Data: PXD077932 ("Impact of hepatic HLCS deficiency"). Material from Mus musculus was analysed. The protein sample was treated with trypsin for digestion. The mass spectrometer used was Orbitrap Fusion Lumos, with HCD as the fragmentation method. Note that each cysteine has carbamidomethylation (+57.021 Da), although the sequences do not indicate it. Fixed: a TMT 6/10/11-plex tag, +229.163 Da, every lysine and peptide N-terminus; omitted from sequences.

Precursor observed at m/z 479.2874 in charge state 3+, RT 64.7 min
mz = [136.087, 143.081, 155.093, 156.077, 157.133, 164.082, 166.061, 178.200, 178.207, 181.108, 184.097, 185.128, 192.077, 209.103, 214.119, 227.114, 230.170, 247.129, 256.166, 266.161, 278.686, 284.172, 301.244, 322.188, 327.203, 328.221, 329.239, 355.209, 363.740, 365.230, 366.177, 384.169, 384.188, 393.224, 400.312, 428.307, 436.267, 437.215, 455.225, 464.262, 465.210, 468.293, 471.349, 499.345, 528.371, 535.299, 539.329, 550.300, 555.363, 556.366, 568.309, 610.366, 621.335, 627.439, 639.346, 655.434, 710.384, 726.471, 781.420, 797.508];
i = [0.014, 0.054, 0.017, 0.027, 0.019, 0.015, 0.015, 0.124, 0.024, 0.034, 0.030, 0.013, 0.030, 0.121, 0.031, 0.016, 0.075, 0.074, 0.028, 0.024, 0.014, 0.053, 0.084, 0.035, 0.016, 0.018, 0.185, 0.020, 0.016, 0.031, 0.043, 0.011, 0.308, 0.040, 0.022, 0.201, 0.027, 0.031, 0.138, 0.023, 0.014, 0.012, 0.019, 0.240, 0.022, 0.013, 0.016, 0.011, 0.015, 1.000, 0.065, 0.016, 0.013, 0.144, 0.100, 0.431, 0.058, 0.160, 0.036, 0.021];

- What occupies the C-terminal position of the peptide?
  That is aspartate (D).

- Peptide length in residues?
  It contains 12 residues.

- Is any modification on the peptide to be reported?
  Nope.

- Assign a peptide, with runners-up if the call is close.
  - VVAGVLHLGNID (prob. 99%)

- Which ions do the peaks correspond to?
  b4: 556.366
b5: 655.434
b3: 499.345
b2: 428.307
b1: 329.239
a5: 627.439
a1: 301.244
cleaved tag: 230.170
y2: 247.129
y7: 781.420
a4: 528.371
a2: 400.312
a3: 471.349
VAGV internal: 327.203

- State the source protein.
  Unconventional myosin-VI (Myo6, Q64331), residues 340 to 351.

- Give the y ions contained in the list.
  y2 and y7.

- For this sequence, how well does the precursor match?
  The theoretical value, m/z 479.2872, yields a relative error of +0.4 ppm.

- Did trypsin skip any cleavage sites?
  None were missed.